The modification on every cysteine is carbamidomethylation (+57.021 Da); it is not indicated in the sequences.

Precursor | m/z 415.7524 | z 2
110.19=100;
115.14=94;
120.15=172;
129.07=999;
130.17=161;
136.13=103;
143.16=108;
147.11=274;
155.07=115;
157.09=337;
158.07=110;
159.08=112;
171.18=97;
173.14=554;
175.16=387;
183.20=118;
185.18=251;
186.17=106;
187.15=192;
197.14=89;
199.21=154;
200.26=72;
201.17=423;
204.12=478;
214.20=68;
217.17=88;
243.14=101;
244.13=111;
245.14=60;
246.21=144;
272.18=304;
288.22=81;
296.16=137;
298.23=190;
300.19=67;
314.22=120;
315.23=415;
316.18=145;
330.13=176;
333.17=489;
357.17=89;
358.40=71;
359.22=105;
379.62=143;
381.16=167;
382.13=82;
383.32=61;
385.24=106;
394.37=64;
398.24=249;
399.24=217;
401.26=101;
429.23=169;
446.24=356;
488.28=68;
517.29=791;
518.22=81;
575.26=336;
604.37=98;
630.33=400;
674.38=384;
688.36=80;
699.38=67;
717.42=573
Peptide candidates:
1) LSIAIEGK - near certain, 99%
Modified residues: none | Elemental formula: C37H67N9O12 | Theoretical neutral mass: 829.4909 Da | Mass error: -0.8 ppm | Measured neutral mass: 829.490 Da | Order taken from the database: none
Annotated peaks:
- y1, 147.11
- y2, 204.12
- y3, 333.17
- y4, 446.24
- y5, 517.29
- y6, 630.33
- y7, 717.42
- y7^2, 359.22
- b2, 201.17
- b3, 314.22
- b4, 385.24
- y1-H2O, 129.07
- y2-NH3, 187.15
- y4-NH3, 429.23
- y7-H2O, 699.38
- b2-H2O, 183.20
- b3-H2O, 296.16
- a2, 173.14
- y5 13C, 518.22

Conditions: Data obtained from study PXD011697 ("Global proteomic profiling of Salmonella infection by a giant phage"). Material from Salmonella phage SPN3US was analysed. Sample conditions: material: cells; medium: M9CA medium with glucose. The protease used was trypsin. The peptides were measured on Orbitrap Fusion Lumos. Low-resolution MS/MS; allow 0.5 m/z on fragment masses.